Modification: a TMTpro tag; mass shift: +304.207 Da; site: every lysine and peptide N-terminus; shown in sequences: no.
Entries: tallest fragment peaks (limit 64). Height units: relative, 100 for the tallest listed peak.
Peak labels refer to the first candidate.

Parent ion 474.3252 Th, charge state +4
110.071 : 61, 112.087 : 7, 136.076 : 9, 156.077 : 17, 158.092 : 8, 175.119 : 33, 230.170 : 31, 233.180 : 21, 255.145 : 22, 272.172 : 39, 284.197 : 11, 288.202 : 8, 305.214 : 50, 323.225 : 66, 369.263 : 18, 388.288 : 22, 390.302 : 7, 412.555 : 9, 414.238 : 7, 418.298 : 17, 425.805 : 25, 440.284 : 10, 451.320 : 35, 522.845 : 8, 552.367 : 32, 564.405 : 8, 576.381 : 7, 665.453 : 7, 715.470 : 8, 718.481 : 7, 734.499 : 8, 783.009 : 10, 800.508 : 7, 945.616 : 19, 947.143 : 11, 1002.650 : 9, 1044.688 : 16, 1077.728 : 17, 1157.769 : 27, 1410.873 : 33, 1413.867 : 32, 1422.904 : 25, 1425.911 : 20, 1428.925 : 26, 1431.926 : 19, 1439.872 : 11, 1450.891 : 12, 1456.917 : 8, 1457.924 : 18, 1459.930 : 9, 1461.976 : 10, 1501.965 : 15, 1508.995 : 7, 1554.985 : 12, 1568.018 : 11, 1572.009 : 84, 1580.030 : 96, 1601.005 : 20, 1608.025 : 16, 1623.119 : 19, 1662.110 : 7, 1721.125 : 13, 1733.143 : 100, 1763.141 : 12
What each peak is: 175.119 (y1), 272.172 (y2), 945.616 (y5), 1044.688 (y6), 522.845 (y6²⁺), 1157.769 (y7), 369.263 (b1²⁺), 425.805 (b2²⁺), 1077.728 (b4), 1623.119 (b6), 158.092 (y1-NH3), 255.145 (y2-NH3), 112.087 (imm. R-NH3), 305.214 (whole tag)
Candidate: KIVQLKPR, probability 99%
Molecular formula: C69[13C]21H159N17[15N]6O19; Theoretical neutral mass: 1893.2709 Da; Cleavages seen: 6 of 7; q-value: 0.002; Protein's organism: Mus musculus; Order taken from the database: L5-K6

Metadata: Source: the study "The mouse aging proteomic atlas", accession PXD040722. Sample species: Mus musculus. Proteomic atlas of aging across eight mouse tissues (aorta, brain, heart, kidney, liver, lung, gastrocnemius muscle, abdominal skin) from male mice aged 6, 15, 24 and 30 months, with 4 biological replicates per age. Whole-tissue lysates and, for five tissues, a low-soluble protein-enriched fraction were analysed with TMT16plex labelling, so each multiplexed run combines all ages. Experimental condition: strain: C57BL/6J; genotype: wild type; mixed in run: ages 6, 15, 24 and 30 months. Peptides were produced with trypsin as the protease. The experiment used Orbitrap Fusion Lumos as its mass spectrometer.